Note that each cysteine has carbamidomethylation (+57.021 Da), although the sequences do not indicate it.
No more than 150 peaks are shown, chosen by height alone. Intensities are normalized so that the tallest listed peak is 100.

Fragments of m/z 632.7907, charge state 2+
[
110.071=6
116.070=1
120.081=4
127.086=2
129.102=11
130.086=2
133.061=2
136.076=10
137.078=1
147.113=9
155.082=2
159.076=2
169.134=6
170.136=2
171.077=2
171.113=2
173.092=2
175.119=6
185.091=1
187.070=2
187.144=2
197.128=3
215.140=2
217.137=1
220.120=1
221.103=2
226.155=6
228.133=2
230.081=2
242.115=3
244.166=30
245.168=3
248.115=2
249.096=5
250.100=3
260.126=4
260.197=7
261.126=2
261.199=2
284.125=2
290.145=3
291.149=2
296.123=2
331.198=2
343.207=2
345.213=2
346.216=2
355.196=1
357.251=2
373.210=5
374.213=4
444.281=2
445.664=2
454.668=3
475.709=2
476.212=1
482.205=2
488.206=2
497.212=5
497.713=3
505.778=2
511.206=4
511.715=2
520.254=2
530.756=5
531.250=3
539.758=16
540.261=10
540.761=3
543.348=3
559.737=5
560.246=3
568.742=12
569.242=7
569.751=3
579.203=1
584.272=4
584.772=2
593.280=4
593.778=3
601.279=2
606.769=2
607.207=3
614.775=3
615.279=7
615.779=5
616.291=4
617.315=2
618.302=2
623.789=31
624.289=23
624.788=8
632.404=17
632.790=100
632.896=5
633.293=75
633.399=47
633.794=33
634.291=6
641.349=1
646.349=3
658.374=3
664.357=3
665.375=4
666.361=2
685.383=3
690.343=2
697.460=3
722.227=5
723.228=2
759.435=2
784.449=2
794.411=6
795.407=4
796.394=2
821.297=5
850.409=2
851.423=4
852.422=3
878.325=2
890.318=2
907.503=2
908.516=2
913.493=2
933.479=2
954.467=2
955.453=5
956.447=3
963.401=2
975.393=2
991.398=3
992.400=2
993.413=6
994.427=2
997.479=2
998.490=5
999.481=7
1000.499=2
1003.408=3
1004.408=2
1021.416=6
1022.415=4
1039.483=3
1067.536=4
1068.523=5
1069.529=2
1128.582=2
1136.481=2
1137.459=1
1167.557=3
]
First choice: GEGPEVDVSLPK with a calcium ion in place of two protons (+37.947 Da) (unlocalised)
Posterior probability: 0.90
Source protein: AHNAK nucleoprotein (Ahnak, E9Q616) | Organism: Mus musculus | Observed mass: 1263.567 Da
Peaks accounted for:
| m/z | ion |
|---|---|
| 129.10 | y1-H2O |
| 130.09 | y1-NH3 |
| 147.11 | y1 |
| 159.08 | a2 |
| 187.07 | b2 |
| 226.16 | y2-H2O |
| 244.17 | y2 |
| 245.17 | y2 M+1 |
| 284.13 | internal EGP |
| 357.25 | y3 |
| 444.28 | y4 |
| 530.76 | y10-H2O++ |
| 531.25 | y10-NH3++ |
| 539.76 | y10++ |
| 540.26 | y10++ M+1 |
| 540.76 | y10++ M+2 |
| 543.35 | y5 |
| 607.21 | b6 |
| 623.79 | parent-H2O++ |
| 624.29 | parent-H2O++ M+1 |
| 624.79 | parent-H2O++ M+2 |
| 632.79 | parent++ |
| 633.29 | parent++ M+1 |
| 633.79 | parent++ M+2 |
| 634.29 | parent++ M+3 |
| 641.35 | y6-NH3 |
| 658.37 | y6 |
| 722.23 | b7 |
| 723.23 | b7 M+1 |
| 821.30 | b8 |
| 890.32 | b9-H2O |
| 993.41 | a10 |
| 1003.41 | b10-H2O |
| 1004.41 | b10-H2O M+1 |
| 1021.42 | b10 |
| 1022.42 | b10 M+1 |

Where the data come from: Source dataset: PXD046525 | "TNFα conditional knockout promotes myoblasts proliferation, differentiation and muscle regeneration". Sample source (organism): Mus musculus. Sample details: material: primary myoblasts; genotype: floxed control (Tnf flox); time: 2 days differentiation; extract: nuclear protein fraction. Digestion protease: trypsin. Acquisition: HCD on Orbitrap Exploris 480.